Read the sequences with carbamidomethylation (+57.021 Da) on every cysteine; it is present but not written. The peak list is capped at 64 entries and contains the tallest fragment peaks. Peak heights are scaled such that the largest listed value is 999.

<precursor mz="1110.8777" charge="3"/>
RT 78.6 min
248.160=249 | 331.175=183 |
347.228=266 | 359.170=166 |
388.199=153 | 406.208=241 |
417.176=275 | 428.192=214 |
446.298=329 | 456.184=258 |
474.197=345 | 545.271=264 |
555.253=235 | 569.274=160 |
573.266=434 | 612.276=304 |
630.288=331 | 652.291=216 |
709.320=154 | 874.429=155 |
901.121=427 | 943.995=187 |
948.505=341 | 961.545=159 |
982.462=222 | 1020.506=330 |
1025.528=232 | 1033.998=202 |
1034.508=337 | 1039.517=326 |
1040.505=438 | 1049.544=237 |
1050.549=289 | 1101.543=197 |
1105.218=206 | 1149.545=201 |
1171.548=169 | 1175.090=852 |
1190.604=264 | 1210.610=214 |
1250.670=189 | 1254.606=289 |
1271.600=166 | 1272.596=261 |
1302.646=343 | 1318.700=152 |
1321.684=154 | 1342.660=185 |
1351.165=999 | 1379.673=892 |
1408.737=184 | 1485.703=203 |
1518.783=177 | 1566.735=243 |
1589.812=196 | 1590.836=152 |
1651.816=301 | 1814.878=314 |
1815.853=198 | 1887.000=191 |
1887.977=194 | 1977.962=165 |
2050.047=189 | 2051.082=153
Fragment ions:
248.160  y2
347.228  y3
446.298  y4
961.545  y8
1190.604  y10
1318.700  y11
1518.783  y13
1589.812  y14
1887.000  y17
943.995  y17 2+
2050.047  y18
1025.528  y18 2+
1175.090  y21 2+
1210.610  y22 2+
1302.646  y24 2+
1351.165  y25 2+
1379.673  y26 2+
1020.506  y29 3+
1039.517  y30 3+
573.266  b6
630.288  b7
982.462  b11
1342.660  y25-NH3 2+
555.253  b6-H2O
612.276  b7-H2O
545.271  a6
359.170  int(GPGF)
Rank 1: DVGPGFGPPSAPSDYPSIAAEKNDCEIIVVTK - 0.90
Mods: only the fixed ones; Chemical formula: C147H228N36O50S; Calculated mass: 3329.6126 Da; Order not shown by the fragments: D1-V2, P4-F6, P9-S10, P12-D14, P16-I18, A20-E21, N23-D24, C25-I28, T31-K32

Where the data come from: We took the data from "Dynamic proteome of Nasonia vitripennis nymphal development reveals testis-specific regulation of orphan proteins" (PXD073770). The specimen is from Nasonia vitripennis. Enzyme: trypsin. Note that the instrument was Q Exactive HF.